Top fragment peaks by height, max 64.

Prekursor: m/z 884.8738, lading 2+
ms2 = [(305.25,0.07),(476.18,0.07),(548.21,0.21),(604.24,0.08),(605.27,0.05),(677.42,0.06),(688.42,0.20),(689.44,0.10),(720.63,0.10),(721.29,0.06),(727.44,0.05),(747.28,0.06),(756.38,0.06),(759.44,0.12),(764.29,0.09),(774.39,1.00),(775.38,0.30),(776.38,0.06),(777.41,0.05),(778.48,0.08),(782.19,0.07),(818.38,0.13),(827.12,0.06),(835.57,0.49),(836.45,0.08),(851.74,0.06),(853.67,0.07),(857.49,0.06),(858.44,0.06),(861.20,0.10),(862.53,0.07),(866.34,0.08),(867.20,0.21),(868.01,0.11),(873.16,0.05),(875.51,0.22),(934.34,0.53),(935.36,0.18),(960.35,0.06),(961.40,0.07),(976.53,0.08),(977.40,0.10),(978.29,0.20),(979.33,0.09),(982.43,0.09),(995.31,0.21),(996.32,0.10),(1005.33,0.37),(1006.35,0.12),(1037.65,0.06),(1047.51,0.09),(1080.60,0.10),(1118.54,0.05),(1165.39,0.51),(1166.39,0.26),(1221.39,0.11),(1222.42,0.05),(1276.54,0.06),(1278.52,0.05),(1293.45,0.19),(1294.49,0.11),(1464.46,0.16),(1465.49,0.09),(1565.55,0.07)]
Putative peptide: VNDFQC(+57.02)AC(+57.02)PEGWTGK 0.99
Intensity explained: 67%; Backbone bonds with an ion: 12 of 14; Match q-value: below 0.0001
Peak assignments: 305.25 -> y3; 476.18 -> b4; 548.21 -> y5; 604.24 -> b5; 677.42 -> y6; 747.28 -> b6-NH3; 756.38 -> y7-H2O; 764.29 -> b6; 774.39 -> y7; 775.38 -> y7+i; 778.48 -> y13²⁺; 835.57 -> y14²⁺; 934.34 -> y8; 935.36 -> y8+i; 978.29 -> b8-NH3; 979.33 -> b8-NH3+i; 995.31 -> b8; 996.32 -> b8+i; 1005.33 -> y9; 1006.35 -> y9+i; 1165.39 -> y10; 1166.39 -> y10+i; 1221.39 -> b10; 1222.42 -> b10+i; 1276.54 -> y11-NH3; 1278.52 -> b11; 1293.45 -> y11; 1294.49 -> y11+i; 1464.46 -> b12; 1465.49 -> b12+i; 1565.55 -> b13

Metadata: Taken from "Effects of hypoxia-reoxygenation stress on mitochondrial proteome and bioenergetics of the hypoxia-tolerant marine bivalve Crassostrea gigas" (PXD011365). organism=Magallana gigas. Sample conditions: material: gill mitochondria; extract: phosphoprotein-enriched mitochondrial proteins. The proteins were cleaved with trypsin. MS2 resolution: low (0.5 m/z tolerance).